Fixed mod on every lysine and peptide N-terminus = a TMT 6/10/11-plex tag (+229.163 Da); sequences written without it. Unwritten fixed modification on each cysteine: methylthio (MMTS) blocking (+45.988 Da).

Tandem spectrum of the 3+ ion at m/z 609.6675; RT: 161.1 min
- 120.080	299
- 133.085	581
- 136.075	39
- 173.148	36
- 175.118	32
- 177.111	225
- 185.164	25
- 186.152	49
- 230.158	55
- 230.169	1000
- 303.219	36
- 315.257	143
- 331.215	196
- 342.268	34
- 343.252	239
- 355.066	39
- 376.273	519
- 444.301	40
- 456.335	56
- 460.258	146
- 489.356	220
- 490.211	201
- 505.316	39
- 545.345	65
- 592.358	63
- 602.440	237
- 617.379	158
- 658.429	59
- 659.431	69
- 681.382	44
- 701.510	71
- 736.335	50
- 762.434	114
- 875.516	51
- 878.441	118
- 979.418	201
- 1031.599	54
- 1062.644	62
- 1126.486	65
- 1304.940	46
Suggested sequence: TEM[Oxidation]ENEFVLIK (secure)
Modifications: oxidation on M3
Elemental formula: C76[13C]8H137N15[15N]2O25S
Precursor error: -5.2 ppm
Explained intensity: 53%
Bond coverage: 8 of 10
Peaks accounted for: 120.08 -> immonium F, 230.17 -> intact tag, 303.22 -> a1, 331.22 -> b1, 376.27 -> y1, 460.26 -> b2, 489.36 -> y2, 602.44 -> y3, 701.51 -> y4, 736.34 -> b4, 979.42 -> b6, 1126.49 -> b7

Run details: Species listed for the study: Mus musculus and Rattus norvegicus. The digesting enzyme was trypsin. Tandem mass spectra were obtained on Q Exactive HF.